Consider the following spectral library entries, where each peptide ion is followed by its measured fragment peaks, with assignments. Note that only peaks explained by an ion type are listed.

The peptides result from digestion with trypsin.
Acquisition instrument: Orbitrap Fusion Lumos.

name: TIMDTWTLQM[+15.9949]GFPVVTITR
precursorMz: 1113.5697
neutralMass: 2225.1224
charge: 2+
MZ: [159.09,175.12,187.14,197.13,215.14,217.08,247.07,259.14,270.12,276.17,288.13,296.20,330.11,346.18,348.12,360.16,389.25,443.20,461.20,490.30,544.24,562.26,589.37,730.32,785.49,831.38,932.56,989.58,1072.61,1136.61,1200.67,1264.67,1313.76,1377.75,1414.80,1478.80,1600.89,1664.87]
RelativeIntensity: [10,26,34,9,28,10,7,8,6,16,10,5,10,7,14,5,13,5,10,40,9,9,20,8,100,6,9,66,40,21,56,24,43,17,49,17,16,6]
label: ["imm(W)","y1","a2","b2-H2O","b2","int DT","int MD","y2-NH3","int TW-H2O","y2","int TW","int PVV","int MDT-H2O","b3","int MDT","int IMD","y3","b4-H2O","b4","y4","b5-H2O","b5","y5","b6-H2O","y7","b7-H2O","y8","y9","y10-CH4SO","y10","y11-CH4SO","y11","y12-CH4SO","y12","y13-CH4SO","y13","y14-CH4SO","y14"]
Conf.: 0.99

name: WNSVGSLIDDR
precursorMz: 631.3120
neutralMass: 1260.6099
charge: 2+
MZ: [159.09,159.11,173.13,175.12,187.11,201.12,284.10,290.15,301.13,370.15,388.16,405.18,518.26,718.37,775.40,874.46,943.48,961.50,1058.52,1075.54]
RelativeIntensity: [68,7,11,47,7,11,36,36,18,12,11,9,13,12,100,35,7,76,7,36]
label: ["imm(W)","int SV-CO","int SL-CO","y1","int SV","int SL","b2-NH3","y2","b2","b3-H2O","b3","y3","y4","y6","y7","y8","y9-H2O","y9","y10-NH3","y10"]
Conf.: 0.99